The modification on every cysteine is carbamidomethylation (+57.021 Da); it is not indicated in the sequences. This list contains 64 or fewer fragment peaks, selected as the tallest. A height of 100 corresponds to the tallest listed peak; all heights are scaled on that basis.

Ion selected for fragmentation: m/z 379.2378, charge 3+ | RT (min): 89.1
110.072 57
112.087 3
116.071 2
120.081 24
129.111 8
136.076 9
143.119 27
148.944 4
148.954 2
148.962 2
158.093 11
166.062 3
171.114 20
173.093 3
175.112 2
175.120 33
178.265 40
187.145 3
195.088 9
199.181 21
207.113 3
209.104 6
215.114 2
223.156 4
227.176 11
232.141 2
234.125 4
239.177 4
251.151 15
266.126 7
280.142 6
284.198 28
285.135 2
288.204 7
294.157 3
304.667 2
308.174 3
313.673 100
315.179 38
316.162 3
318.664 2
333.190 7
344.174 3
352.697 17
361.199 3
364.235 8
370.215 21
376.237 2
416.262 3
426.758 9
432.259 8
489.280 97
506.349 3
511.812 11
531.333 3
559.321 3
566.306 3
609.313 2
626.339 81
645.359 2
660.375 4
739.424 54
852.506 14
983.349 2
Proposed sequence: LGIILHGVTGR
Est. probability: 99%
PTMs: none | Elemental formula: C51H90N16O13 | Calculated monoisotopic mass: 1134.6873 Da | Explained intensity: 79% | Backbone bonds with an ion: 10 of 10 | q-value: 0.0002 | From protein: Oxidoreductase protein (RHE_CH00080, Q2KE30) | Measured neutral mass: 1134.692 Da
Assigned peaks:
110.072 57 immonium H
112.087 3 immonium R-NH3
116.071 2 unknown
120.081 24 unknown
129.111 8 unknown
136.076 9 unknown
143.119 27 a2
148.944 4 unknown
148.954 2 unknown
148.962 2 unknown
158.093 11 y1-NH3
166.062 3 unknown
171.114 20 b2
173.093 3 unknown
175.112 2 unknown
175.120 33 y1
178.265 40 unknown
187.145 3 unknown
195.088 9 HG internal
199.181 21 II-CO internal
207.113 3 unknown
209.104 6 unknown
215.114 2 y2-NH3
223.156 4 LH-CO internal
227.176 11 II internal
232.141 2 y2
234.125 4 unknown
239.177 4 unknown
251.151 15 LH internal
266.126 7 unknown
280.142 6 unknown
284.198 28 b3
285.135 2 unknown
288.204 7 unknown
294.157 3 HGV internal
304.667 2 y6-H2O++
308.174 3 LHG internal
313.673 100 y6++
315.179 38 y3-H2O
316.162 3 y3-NH3
318.664 2 unknown
333.190 7 y3
344.174 3 unknown
352.697 17 unknown
361.199 3 unknown
364.235 8 ILH internal
370.215 21 y7++
376.237 2 unknown
416.262 3 unknown
426.758 9 y8++
432.259 8 y4
489.280 97 y5
506.349 3 unknown
511.812 11 y10++
531.333 3 unknown
559.321 3 unknown
566.306 3 unknown
609.313 2 y6-NH3
626.339 81 y6
645.359 2 unknown
660.375 4 unknown
739.424 54 y7
852.506 14 y8
983.349 2 unknown

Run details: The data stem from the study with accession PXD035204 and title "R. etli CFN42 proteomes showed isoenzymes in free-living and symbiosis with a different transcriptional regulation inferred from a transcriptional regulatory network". The sample was sourced from Rhizobium etli CFN 42. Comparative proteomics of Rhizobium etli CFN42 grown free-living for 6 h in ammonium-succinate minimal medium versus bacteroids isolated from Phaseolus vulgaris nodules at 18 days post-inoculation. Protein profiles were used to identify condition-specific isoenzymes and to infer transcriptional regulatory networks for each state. Sample details: strain: CFN42; material: bacteroids from root nodules; setting: symbiosis with Phaseolus vulgaris; time: 18 days post-inoculation. Digestion enzyme: trypsin. Measured on LTQ (HCD).